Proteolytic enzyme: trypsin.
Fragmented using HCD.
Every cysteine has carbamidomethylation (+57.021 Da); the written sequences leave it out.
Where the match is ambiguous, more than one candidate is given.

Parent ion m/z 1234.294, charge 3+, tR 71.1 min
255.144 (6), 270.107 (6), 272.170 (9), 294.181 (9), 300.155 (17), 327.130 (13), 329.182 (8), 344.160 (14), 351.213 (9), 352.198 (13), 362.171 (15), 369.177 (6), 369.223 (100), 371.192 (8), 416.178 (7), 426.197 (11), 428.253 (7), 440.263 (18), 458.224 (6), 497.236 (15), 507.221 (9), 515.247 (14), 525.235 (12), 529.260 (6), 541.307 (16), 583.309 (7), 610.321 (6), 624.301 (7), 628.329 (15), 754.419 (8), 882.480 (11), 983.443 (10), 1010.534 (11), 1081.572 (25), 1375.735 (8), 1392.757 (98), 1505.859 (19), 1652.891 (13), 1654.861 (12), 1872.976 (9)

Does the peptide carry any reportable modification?
No, none to report.

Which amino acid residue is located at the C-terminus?
Arginine [R].

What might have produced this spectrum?
AVEASGIPYTYVSSNAFAGYFLPTLAQQNVTAPPR, 99%

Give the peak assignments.
255.144: y2-NH3
272.170: y2
300.155: b3
329.182: internal ASGI
344.160: internal PYT-H2O
351.213: y3-H2O
352.198: y3-NH3
362.171: internal PYT
369.223: y3
371.192: b4
440.263: y4
458.224: b5
497.236: b6-H2O
515.247: b6
525.235: internal PYTY
541.307: y5
610.321: b7-H2O
624.301: internal PYTYV
628.329: b7
754.419: y7
882.480: y8
1010.534: y9
1081.572: y10
1375.735: y13-NH3
1392.757: y13